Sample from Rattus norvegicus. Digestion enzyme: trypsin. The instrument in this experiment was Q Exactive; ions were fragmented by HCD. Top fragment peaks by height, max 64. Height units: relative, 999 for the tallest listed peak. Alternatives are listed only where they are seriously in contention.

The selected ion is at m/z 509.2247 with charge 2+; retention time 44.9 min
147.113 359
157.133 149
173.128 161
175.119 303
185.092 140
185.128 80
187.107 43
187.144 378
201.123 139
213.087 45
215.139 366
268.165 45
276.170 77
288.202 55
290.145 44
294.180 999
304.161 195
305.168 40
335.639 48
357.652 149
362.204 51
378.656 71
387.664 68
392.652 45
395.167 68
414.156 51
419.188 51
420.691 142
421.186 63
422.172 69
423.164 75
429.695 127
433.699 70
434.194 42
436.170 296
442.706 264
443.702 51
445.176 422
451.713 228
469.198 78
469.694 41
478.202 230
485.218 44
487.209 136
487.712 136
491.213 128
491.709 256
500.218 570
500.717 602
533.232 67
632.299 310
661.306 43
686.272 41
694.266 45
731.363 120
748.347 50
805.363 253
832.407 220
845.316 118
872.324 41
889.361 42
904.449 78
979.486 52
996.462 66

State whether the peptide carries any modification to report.
Nope.

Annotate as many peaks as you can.
175.119 [y1 +R], 290.145 [y2 +D], 419.188 [y3 +E], 748.347 [y6 +SEI], 805.363 [y7 +G], 451.713 [y8^2 +P], 213.087 [b2 +DP], 442.706 [y8-H2O^2], 185.092 [a2], 500.218 [precursor-H2O^2], 500.717 [precursor-NH3^2]

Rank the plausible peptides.
DPGSEIEDR (prob. 90%)

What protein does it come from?
Vacuolar protein sorting 13 homolog B (Vps13b, A0A8I5Y7Q0), residues 1600 to 1608.

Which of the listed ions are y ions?
y1, y2, y3, y6, y7 and y8.